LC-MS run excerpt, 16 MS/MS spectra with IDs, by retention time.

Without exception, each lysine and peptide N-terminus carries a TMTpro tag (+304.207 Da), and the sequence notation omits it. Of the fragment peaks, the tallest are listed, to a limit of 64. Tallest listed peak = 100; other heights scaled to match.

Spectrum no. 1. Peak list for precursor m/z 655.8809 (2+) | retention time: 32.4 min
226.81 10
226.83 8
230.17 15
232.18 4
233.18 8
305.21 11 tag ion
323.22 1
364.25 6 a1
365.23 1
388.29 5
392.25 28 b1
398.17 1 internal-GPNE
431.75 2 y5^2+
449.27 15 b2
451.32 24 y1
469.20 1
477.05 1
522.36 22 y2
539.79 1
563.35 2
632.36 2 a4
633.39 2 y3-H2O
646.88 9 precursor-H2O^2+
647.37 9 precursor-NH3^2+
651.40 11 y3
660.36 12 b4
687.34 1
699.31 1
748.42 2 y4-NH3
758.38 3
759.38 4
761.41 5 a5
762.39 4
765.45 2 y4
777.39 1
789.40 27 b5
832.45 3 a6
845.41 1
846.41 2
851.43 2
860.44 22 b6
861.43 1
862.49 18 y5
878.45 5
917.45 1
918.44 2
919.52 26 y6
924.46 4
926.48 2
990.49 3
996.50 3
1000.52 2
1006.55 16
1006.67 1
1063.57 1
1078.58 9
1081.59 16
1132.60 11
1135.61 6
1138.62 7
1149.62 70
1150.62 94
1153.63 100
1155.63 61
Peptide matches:
  SGPNEAK, 99%
Molecular formula: C44[13C]14H97N11[15N]4O18 | Theoretical neutral mass: 1309.7487 Da | Matched intensity: 35% | Protein's organism: Bdellovibrio bacteriovorus

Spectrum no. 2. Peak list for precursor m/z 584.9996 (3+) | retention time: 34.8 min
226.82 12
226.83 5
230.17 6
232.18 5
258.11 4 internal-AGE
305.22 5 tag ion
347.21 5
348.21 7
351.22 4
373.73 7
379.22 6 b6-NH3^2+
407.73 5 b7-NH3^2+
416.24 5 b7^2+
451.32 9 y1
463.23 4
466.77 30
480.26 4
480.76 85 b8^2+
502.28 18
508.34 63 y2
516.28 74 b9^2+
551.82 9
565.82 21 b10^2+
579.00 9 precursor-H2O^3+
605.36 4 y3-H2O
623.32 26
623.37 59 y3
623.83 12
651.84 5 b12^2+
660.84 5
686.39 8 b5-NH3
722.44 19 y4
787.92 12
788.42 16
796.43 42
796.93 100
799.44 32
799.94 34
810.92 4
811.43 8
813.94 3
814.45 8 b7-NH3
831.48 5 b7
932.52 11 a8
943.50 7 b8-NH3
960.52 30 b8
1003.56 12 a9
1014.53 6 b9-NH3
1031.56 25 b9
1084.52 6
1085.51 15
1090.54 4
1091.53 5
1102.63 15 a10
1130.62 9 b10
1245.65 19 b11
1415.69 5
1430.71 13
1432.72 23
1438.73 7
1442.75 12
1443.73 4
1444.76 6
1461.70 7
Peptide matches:
  RGAGGAGEAVDGK, 99%
Molecular formula: C61[13C]14H127N19[15N]4O24 | Theoretical neutral mass: 1751.9775 Da | Matched intensity: 51% | Protein's organism: Bdellovibrio bacteriovorus

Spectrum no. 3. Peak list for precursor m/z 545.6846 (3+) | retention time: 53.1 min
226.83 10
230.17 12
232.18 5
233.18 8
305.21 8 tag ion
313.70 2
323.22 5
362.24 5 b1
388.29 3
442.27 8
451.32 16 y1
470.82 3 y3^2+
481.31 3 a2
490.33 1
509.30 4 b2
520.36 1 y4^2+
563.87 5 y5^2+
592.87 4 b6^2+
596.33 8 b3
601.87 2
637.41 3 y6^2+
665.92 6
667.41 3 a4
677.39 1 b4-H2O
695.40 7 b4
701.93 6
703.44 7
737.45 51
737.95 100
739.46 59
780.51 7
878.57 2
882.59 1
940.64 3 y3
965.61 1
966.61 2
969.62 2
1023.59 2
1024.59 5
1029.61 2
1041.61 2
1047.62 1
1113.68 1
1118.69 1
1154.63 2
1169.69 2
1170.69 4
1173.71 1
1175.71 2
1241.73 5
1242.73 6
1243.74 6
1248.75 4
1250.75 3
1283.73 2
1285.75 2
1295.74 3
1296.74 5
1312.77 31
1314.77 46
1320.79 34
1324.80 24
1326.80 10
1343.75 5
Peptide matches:
  GFSVGKK, 90%
Molecular formula: C57[13C]21H130N12[15N]6O18 | Theoretical neutral mass: 1634.0337 Da | Matched intensity: 13% | Protein's organism: Bdellovibrio bacteriovorus

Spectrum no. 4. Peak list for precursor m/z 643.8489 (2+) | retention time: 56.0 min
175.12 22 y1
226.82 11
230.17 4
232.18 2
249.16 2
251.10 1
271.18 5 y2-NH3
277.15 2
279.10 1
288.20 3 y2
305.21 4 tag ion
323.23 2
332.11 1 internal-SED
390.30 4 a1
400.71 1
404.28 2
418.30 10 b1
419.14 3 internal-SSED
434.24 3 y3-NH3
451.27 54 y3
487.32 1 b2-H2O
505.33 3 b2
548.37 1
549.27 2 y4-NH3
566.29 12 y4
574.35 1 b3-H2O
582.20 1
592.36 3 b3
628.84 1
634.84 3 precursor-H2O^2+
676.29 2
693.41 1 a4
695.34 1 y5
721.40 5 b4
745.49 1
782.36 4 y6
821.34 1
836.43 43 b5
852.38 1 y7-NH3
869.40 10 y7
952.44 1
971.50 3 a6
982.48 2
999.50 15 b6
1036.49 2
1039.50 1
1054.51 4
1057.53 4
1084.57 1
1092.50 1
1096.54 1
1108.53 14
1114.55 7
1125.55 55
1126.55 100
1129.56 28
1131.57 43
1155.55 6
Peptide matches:
  LSSEDYLR, 99%
Molecular formula: C50[13C]7H92N12[15N]2O19 | Theoretical neutral mass: 1285.6839 Da | Matched intensity: 42% | Protein's organism: Bdellovibrio bacteriovorus

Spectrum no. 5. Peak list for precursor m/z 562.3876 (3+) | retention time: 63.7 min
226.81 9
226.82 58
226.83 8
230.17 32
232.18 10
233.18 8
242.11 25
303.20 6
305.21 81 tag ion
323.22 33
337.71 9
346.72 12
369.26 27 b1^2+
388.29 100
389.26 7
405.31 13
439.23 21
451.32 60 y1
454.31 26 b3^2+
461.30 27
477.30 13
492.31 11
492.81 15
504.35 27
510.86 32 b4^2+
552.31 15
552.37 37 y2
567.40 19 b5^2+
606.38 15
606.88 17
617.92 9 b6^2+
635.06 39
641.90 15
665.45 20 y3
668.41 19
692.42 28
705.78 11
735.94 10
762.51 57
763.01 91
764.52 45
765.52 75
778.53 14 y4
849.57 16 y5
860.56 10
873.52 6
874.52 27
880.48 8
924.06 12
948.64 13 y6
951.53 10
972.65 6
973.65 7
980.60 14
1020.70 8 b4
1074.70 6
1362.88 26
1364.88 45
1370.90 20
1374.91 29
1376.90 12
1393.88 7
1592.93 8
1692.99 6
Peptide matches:
  KVALLTK, 99%
Molecular formula: C60[13C]21H144N12[15N]6O18 | Theoretical neutral mass: 1684.1433 Da | Matched intensity: 24%

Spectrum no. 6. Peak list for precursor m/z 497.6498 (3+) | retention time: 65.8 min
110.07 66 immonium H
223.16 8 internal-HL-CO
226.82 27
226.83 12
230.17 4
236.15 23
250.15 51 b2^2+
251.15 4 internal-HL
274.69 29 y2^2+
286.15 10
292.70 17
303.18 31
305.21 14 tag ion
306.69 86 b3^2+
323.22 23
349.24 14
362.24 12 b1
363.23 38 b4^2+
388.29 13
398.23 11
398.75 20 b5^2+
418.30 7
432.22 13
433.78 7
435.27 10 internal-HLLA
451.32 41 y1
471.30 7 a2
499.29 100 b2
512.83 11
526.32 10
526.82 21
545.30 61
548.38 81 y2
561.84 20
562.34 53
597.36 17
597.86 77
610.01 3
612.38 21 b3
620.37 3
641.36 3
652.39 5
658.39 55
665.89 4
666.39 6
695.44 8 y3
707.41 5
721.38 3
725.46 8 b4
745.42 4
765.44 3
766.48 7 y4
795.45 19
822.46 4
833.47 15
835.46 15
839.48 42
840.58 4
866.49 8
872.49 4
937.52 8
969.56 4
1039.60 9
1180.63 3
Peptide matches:
  GHLLAFPK, 99%
Molecular formula: C59[13C]14H117N13[15N]4O15 | Theoretical neutral mass: 1489.9266 Da | Matched intensity: 46% | Protein's organism: Bdellovibrio bacteriovorus

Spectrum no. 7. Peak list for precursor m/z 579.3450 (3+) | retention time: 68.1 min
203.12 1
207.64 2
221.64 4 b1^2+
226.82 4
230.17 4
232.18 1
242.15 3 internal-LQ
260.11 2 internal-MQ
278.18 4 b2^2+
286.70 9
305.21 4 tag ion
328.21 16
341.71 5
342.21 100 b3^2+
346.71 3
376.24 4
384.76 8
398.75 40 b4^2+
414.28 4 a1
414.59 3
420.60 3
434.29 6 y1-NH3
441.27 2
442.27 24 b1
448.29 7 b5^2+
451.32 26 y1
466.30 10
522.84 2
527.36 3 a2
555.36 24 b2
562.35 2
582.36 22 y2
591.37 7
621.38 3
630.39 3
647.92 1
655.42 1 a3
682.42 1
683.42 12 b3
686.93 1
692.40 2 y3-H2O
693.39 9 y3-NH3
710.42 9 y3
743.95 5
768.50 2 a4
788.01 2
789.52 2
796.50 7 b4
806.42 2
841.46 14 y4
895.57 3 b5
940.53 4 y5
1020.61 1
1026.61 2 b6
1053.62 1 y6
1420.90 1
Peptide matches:
  HLQLVMQMK, 99%
Molecular formula: C65[13C]14H136N16[15N]4O18S2 | Theoretical neutral mass: 1735.0134 Da | Matched intensity: 76% | Protein's organism: Bdellovibrio bacteriovorus

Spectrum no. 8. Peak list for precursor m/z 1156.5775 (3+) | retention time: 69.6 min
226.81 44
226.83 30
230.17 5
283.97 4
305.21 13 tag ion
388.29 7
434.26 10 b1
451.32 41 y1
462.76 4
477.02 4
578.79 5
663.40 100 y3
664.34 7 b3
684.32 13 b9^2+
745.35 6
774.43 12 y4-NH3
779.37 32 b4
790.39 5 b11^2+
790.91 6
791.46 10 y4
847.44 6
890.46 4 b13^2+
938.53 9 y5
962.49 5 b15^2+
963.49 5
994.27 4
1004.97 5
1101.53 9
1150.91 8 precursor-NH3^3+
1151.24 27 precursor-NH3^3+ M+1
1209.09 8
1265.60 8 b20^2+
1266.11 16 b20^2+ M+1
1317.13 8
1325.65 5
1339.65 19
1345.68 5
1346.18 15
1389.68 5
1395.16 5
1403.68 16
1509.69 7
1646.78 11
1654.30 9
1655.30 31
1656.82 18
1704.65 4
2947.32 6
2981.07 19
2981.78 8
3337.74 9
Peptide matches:
  ETEDGYRPDLVLSGSYNTNNFQPDK, 90%
Molecular formula: C139[13C]14H233N35[15N]4O52 | Theoretical neutral mass: 3466.7138 Da | Matched intensity: 47% | Protein's organism: Bdellovibrio bacteriovorus

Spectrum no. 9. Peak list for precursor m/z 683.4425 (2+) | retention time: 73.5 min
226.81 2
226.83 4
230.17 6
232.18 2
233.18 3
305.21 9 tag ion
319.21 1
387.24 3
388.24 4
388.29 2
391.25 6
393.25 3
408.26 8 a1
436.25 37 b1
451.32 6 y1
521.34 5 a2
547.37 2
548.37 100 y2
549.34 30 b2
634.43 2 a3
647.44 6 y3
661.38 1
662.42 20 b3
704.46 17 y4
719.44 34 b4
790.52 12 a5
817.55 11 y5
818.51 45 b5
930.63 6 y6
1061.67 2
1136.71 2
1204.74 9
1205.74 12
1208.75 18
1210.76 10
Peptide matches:
  MIIGVPK, 99%
Molecular formula: C51[13C]14H114N10[15N]4O14S | Theoretical neutral mass: 1364.8711 Da | Matched intensity: 79% | Protein's organism: Bdellovibrio bacteriovorus

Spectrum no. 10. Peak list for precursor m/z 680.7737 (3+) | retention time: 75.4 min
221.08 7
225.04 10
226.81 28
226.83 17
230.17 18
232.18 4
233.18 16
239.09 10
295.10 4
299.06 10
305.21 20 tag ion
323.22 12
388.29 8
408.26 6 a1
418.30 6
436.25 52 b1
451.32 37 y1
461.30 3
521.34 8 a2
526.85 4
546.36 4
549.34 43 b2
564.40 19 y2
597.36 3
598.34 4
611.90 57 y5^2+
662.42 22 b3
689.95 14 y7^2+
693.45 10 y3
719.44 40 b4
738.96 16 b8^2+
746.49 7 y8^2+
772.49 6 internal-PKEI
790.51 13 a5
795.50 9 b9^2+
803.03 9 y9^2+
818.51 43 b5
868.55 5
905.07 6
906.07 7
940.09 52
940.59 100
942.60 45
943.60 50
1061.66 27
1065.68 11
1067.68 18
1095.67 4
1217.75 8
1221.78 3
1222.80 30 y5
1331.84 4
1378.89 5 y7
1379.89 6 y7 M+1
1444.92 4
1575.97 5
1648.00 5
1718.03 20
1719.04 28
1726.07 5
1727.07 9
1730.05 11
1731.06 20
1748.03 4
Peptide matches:
  MIIGVPKEIK, 99%
Molecular formula: C76[13C]21H169N15[15N]6O22S | Theoretical neutral mass: 2039.2998 Da | Matched intensity: 43% | Protein's organism: Bdellovibrio bacteriovorus

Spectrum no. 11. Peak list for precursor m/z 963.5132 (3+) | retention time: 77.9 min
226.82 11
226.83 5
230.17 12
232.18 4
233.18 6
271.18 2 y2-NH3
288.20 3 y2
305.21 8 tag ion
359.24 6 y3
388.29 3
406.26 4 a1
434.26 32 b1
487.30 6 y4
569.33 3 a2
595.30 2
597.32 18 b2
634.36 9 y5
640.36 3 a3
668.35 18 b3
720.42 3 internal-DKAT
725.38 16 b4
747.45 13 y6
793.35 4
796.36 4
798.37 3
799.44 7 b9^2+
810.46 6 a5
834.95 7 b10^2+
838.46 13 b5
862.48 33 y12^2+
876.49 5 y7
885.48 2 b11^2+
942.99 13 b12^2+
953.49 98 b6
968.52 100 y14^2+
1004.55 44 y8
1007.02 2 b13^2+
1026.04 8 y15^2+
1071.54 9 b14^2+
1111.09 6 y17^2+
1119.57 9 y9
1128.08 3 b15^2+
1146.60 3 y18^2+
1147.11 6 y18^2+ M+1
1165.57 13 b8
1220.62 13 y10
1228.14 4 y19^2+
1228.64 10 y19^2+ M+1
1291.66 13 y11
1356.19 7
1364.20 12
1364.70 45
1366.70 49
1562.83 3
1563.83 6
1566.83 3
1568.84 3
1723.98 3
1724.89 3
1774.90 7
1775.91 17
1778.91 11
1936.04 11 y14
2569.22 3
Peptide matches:
  EYAGIDPDKATDQEIFQAIR, 99%
Molecular formula: C116[13C]14H204N28[15N]4O41 | Theoretical neutral mass: 2887.5213 Da | Matched intensity: 72% | Protein's organism: Bdellovibrio bacteriovorus

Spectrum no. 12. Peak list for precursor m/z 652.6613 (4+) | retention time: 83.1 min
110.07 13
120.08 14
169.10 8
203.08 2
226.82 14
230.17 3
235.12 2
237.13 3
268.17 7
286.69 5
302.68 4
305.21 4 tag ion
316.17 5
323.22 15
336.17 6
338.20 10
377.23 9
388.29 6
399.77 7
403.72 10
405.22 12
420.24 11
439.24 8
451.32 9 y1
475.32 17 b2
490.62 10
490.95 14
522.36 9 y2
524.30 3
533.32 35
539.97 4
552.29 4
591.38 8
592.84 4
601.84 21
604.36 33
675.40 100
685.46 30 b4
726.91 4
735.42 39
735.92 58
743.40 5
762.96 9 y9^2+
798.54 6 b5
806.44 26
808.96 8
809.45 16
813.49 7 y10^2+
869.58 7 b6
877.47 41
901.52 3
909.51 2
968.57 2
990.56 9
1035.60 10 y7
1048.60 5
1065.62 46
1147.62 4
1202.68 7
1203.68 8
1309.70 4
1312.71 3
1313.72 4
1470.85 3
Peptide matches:
  GIPLIAITGKPESSLAK, 90%
Molecular formula: C101[13C]21H210N22[15N]6O32 | Theoretical neutral mass: 2606.6193 Da | Matched intensity: 13% | Protein's organism: Bdellovibrio bacteriovorus

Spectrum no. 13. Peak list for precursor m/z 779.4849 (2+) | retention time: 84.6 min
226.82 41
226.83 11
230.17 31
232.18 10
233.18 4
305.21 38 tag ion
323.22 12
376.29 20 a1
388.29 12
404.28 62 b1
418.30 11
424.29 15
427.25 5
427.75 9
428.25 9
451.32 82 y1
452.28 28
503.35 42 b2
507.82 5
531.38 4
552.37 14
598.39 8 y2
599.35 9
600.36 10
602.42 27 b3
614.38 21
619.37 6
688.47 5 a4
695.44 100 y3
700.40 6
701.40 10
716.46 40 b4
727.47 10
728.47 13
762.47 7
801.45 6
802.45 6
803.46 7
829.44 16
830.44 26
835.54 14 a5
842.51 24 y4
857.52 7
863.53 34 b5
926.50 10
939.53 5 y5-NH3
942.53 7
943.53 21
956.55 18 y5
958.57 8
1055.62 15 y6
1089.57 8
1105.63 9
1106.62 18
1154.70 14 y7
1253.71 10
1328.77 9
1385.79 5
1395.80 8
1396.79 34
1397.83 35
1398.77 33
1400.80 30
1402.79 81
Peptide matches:
  VVVNFPFK, 99%
Molecular formula: C64[13C]14H122N12[15N]4O16 | Theoretical neutral mass: 1556.9576 Da | Matched intensity: 44% | Protein's organism: Bdellovibrio bacteriovorus
Further peaks fit a co-eluting peptide: FFTELYK/2 at m/z 778.45, with b2 599.35, y2 614.38, b3 700.40, y3 727.47, b4 829.44, b5 942.53

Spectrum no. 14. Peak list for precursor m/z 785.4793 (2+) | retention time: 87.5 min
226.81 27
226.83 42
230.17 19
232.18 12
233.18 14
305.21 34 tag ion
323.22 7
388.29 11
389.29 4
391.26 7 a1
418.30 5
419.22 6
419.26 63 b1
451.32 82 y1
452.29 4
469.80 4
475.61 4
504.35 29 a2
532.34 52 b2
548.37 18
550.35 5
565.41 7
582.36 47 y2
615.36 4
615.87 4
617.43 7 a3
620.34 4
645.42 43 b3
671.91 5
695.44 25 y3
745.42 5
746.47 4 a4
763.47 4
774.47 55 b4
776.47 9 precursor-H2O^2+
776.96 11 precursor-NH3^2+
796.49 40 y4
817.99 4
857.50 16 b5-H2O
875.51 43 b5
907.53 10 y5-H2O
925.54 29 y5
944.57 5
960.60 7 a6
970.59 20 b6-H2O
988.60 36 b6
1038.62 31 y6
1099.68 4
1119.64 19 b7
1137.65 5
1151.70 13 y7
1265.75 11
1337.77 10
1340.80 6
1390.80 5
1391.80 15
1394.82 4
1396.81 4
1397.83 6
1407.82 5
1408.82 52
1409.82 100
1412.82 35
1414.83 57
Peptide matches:
  NILETLMK, 99%
Molecular formula: C58[13C]14H126N12[15N]4O19S | Theoretical neutral mass: 1568.9457 Da | Matched intensity: 57% | Protein's organism: Bdellovibrio bacteriovorus

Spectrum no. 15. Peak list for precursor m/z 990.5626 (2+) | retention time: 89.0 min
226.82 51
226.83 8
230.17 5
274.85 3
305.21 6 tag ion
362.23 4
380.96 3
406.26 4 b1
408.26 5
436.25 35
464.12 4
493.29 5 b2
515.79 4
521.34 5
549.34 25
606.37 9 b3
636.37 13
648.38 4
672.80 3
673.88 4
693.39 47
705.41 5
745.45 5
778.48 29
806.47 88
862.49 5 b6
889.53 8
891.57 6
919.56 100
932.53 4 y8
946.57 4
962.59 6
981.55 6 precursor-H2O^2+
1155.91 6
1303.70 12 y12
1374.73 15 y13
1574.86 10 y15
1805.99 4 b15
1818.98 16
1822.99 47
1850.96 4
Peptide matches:
  TSLAGQSVANLFQALR, 90%
Molecular formula: C81[13C]7H147N23[15N]2O26 | Theoretical neutral mass: 1979.1125 Da | Matched intensity: 13% | Protein's organism: Bdellovibrio bacteriovorus

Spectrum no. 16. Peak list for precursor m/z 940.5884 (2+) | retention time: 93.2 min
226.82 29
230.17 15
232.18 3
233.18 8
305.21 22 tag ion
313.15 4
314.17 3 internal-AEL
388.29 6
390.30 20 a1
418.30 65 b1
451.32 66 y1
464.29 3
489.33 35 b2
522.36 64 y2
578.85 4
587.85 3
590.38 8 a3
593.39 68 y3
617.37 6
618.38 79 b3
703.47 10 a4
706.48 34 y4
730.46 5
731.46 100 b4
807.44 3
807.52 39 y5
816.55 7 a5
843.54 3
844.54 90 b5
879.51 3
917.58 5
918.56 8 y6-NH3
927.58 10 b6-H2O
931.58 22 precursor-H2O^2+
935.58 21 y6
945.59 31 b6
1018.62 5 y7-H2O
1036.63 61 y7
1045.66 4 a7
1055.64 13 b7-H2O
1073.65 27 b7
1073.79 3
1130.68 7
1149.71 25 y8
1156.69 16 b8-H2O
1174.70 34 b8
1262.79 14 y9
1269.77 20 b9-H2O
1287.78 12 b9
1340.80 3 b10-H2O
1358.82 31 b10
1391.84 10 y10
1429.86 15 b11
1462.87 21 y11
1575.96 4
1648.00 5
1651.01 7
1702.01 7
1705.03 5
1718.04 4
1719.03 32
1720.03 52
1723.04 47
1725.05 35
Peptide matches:
  LAELITQTLAAK, 99%
Molecular formula: C73[13C]14H152N16[15N]4O24 | Theoretical neutral mass: 1879.1639 Da | Matched intensity: 78% | Protein's organism: Bdellovibrio bacteriovorus

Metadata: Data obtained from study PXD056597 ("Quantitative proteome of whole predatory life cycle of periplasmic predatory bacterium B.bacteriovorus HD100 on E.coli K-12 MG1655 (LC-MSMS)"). Sample organism: Bdellovibrio bacteriovorus HD100. Recorded for this sample: strain: HD100 and K-12 MG1655; material: cell pellet; genotype: wild type; medium: Ca/HEPES buffer. For digestion, trypsin was used. These spectra were measured on Orbitrap Fusion Lumos.